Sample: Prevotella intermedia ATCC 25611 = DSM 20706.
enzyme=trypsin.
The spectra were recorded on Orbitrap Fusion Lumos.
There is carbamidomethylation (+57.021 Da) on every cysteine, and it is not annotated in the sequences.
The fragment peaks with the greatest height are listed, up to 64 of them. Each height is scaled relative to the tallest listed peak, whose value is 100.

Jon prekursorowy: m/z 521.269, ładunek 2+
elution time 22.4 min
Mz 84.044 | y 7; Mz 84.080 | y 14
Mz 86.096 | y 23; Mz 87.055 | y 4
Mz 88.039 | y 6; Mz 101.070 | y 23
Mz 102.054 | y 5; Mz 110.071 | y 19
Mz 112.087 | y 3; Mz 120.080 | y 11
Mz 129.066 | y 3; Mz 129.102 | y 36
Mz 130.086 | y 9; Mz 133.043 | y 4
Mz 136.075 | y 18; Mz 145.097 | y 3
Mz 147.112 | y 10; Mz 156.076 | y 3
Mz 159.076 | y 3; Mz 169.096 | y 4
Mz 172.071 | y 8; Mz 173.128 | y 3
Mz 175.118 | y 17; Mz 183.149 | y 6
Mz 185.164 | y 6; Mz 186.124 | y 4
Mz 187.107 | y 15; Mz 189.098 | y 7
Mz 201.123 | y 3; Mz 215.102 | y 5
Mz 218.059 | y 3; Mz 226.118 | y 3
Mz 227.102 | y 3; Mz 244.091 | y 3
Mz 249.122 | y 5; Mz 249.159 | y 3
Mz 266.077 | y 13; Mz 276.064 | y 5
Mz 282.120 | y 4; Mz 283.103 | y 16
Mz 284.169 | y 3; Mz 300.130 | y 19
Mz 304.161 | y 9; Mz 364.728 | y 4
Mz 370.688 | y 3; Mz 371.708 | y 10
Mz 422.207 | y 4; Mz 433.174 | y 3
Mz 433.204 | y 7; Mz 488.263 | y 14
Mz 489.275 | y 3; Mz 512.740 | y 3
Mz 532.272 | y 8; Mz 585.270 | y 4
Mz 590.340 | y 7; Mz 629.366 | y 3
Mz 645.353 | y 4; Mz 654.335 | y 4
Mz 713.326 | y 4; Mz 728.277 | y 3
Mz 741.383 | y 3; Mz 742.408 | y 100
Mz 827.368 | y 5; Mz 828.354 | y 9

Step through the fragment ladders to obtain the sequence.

Precursor at m/z 521.269 and 2+, hence neutral mass 1040.523 Da.

y fragments, read from the C-terminus, starting with one water and one proton (19.018):
y1 175.118: +156.100 = R
y2 304.161: +129.043 = E
y3 433.204: +129.043 = E
y4 532.272: +99.068 = V
y5 645.353: +113.081 = L/I
y6 742.408: +97.055 = P
Intact peptide (MH+) less the final y ion: 299.12 = an open gap

b series, read from the N-terminus, beginning at a proton (1.007):
b2 172.071: +171.064 = perhaps G + N (order unknown)
b3 300.130: +128.059 = Q

Together the steps give (171.064 Da)QPLVEER, with each open stretch written as its mass. L stands for leucine or isoleucine, which have the same mass.

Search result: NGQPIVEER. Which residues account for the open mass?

171.064: NG, 171.064 by calculation
Calculated mass 1040.525 Da; observed 1040.523 Da.

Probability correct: 99%
Annotation:
y(6) 742.408
immonium Q 101.070
immonium L/I 86.096
b(3) 300.130
y(1) 175.118
b(3)-NH3 283.103
y(6)(2+) 371.708
y(2) 304.161
b(2) 172.071
y(4) 532.272
y(3) 433.204
immonium E-H2O 84.044
immonium E 102.054
y(5) 645.353
a(1) 87.055
b(3)-H2O 282.120
immonium R-NH3 112.087